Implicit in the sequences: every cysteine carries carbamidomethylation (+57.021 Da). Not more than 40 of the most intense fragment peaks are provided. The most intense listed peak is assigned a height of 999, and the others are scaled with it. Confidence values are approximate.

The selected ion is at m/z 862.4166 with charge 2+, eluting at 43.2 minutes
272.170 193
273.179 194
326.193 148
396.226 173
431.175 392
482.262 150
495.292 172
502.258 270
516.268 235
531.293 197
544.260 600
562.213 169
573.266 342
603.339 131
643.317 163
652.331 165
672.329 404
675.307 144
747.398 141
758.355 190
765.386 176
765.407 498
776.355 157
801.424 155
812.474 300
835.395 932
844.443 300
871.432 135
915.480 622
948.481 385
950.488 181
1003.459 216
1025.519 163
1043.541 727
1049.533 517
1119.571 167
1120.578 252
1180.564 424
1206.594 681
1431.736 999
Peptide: SDLDLMTLYVADDPR
Confidence: 99%
Chemical formula: C74H118N18O27S
Monoisotopic mass: 1722.8135 Da
Mass error: +3.0 ppm
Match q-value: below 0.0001
Species: Caulobacter vibrioides
Residues whose order the peaks leave open: S1-D4, A11-D13, P14-R15
Peak identities: 272.170 y2, 431.175 b4, 516.268 y9-H2O^2, 544.260 b5, 573.266 y5, 672.329 y6, 675.307 b6, 776.355 b7, 835.395 y7, 871.432 b8-H2O, 948.481 y8, 1049.533 y9, 1180.564 y10
Further peaks fit a co-eluting peptide: KGLSDETLAQYPLAGGVFAVPVDVAGQPQHEVR/4 at m/z 862.95, with 844.443 b8, 915.480 b9, 1043.541 b10, 1206.594 b11, 1431.736 y13

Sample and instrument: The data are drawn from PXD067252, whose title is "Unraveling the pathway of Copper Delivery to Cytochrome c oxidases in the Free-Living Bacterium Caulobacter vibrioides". The sample was prepared from Caulobacter vibrioides NA1000. Sample details: strain: NA1000; material: whole cells. Enzymatic digestion was performed using trypsin. Data acquired on timsTOF Pro.